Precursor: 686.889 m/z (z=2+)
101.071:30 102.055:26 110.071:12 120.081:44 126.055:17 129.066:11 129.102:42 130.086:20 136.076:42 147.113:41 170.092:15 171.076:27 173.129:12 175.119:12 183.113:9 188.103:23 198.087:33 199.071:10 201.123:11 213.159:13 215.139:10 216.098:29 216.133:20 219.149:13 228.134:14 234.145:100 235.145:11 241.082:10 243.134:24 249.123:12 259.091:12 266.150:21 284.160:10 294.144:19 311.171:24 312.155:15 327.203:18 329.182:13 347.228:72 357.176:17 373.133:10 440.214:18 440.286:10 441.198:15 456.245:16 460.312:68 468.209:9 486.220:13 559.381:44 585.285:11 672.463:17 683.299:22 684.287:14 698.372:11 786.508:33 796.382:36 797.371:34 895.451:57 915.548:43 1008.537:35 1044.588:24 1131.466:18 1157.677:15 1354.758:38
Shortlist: {"QSLEENIVILSK": "99%"}
Formula: C60H105N15O21; Share of listed intensity explained: 77%; Protein: Hyaluronan mediated motility receptor (HMMR, O75330); Organism: Homo sapiens; Observed mass: 1371.763 Da; Stretches of unproven order: Q1-S2
Annotated peaks:
101.071:30 [a1] 102.055:26 [imm(E)] 110.071:12 [?] 120.081:44 [?] 126.055:17 [?] 129.066:11 [?] 129.102:42 [y1-H2O] 130.086:20 [y1-NH3] 136.076:42 [?] 147.113:41 [y1] 170.092:15 [?] 171.076:27 [?] 173.129:12 [internal-SL-CO] 175.119:12 [?] 183.113:9 [internal-SL-H2O] 188.103:23 [a2] 198.087:33 [b2-H2O] 199.071:10 [b2-NH3] 201.123:11 [internal-SL] 213.159:13 [internal-IV] 215.139:10 [internal-LE-CO] 216.098:29 [b2] 216.133:20 [y2-H2O] 219.149:13 [?] 228.134:14 [internal-NI] 234.145:100 [y2] 235.145:11 [?] 241.082:10 [internal-EE-H2O] 243.134:24 [internal-LE] 249.123:12 [?] 259.091:12 [internal-EE] 266.150:21 [?] 284.160:10 [?] 294.144:19 [?] 311.171:24 [b3-H2O] 312.155:15 [b3-NH3] 327.203:18 [internal-NIV] 329.182:13 [b3] 347.228:72 [y3] 357.176:17 [internal-ENI] 373.133:10 [internal-EEN] 440.214:18 [b4-H2O] 440.286:10 [internal-NIVI] 441.198:15 [b4-NH3] 456.245:16 [internal-ENIV] 460.312:68 [y4] 468.209:9 [?] 486.220:13 [internal-LEEN] 559.381:44 [y5] 585.285:11 [?] 672.463:17 [y6] 683.299:22 [b6-H2O] 684.287:14 [b6-NH3] 698.372:11 [?] 786.508:33 [y7] 796.382:36 [b7-H2O] 797.371:34 [b7-NH3] 895.451:57 [b8-H2O] 915.548:43 [y8] 1008.537:35 [b9-H2O] 1044.588:24 [y9] 1131.466:18 [?] 1157.677:15 [y10] 1354.758:38 [?]

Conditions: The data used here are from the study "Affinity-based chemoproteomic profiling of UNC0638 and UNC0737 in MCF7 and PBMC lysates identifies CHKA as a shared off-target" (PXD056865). Sample species: Homo sapiens. The protease used was trypsin. Source instrument: Q Exactive. Charge deconvolution was applied to those fragments whose charge was readable.